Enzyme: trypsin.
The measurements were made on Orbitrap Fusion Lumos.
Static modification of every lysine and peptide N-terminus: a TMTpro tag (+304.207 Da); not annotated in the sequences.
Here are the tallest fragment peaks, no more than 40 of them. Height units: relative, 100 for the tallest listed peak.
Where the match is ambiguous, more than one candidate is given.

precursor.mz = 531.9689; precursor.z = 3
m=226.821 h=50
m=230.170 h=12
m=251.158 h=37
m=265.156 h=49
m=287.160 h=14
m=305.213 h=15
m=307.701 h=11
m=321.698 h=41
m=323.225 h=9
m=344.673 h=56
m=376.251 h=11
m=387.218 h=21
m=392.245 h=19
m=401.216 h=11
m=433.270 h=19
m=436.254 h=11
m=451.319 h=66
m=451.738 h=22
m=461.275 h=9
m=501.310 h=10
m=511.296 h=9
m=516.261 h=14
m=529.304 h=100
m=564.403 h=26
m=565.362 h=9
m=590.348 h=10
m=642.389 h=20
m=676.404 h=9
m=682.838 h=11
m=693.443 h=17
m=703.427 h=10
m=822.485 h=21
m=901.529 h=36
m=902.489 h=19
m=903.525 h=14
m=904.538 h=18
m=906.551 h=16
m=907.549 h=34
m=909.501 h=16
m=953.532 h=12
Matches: {"MHDLLDNK": 0.99}
Modifications: only the fixed ones
Precursor error: +0.4 ppm
Intensity explained: 23%
Neutral mass: 1592.885 Da
Assignments:
451.32 y1
565.36 y2
906.55 y5
511.30 y6^2
436.25 b1
287.16 b2^2
344.67 b3^2
401.22 b4^2
305.21 intact tag